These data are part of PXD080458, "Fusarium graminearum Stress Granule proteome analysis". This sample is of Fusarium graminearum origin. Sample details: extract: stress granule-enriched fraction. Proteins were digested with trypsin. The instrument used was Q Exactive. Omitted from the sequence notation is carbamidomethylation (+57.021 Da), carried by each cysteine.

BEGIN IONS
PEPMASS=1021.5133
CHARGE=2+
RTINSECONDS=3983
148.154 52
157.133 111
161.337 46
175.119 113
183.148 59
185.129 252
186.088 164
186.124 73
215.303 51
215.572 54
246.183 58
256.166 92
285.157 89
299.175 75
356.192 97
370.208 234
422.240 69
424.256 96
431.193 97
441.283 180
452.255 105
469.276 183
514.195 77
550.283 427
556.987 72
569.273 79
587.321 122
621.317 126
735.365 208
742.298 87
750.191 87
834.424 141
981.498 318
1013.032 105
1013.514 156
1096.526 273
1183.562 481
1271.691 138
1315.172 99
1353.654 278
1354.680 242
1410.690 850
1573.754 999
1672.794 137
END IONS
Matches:
#1 ALANVYGGLSDFVNAPMFR (near certain)
Precursor mass error: +1.4 ppm
Residues whose order the peaks leave open: A1-L2, G8-L9, P16-F18
Fragment ions: 175.12 y1 +R, 550.28 y4 +PMF, 621.32 y5 +A, 735.37 y6 +N, 834.42 y7 +V, 981.50 y8 +F, 1096.53 y9 +D, 1183.56 y10 +S, 1353.65 y12 +GL, 1410.69 y13 +G, 1573.75 y14 +Y, 1672.79 y15 +V, 185.13 b2 +AL, 256.17 b3 +A, 370.21 b4 +N, 469.28 b5 +V, 452.26 b5-NH3, 157.13 a2, 441.28 a5, 186.09 internal-AN, 285.16 internal-ANV, 299.18 internal-LAN